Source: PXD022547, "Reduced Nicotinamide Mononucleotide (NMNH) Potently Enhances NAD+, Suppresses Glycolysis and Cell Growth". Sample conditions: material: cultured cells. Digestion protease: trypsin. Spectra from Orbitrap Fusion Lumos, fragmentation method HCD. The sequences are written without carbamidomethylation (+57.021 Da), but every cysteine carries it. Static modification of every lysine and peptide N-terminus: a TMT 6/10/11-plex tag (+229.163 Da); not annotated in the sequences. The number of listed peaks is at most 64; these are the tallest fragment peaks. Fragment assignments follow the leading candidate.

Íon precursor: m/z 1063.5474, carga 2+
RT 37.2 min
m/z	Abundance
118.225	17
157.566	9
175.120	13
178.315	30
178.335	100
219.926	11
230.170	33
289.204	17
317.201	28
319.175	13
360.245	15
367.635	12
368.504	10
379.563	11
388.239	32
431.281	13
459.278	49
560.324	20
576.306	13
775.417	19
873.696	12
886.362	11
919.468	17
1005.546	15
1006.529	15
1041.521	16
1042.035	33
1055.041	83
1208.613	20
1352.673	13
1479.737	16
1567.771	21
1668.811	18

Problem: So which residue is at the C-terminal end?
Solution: That is arginine (R).

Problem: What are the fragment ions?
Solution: y1 at 175.120 | y3 at 319.175 | y6 at 576.306 | y11 at 1005.546 | y17 at 1479.737 | b1 at 317.201 | b2 at 388.239 | b3 at 459.278 | b4 at 560.324 | b7 at 775.417 | b9 at 919.468 | b12 at 1208.613 | a1 at 289.204 | a2 at 360.245 | a3 at 431.281 | parent-NH3^2 at 1055.041 | cleaved tag at 230.170

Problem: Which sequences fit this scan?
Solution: SAATSGAGSTTSGVVSGSLGSR
Match confidence: 0.99

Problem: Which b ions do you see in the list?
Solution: b1, b2, b3, b4, b7, b9 and b12.

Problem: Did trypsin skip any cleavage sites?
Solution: No missed sites.

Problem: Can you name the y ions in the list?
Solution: y1, y3, y6, y11 and y17.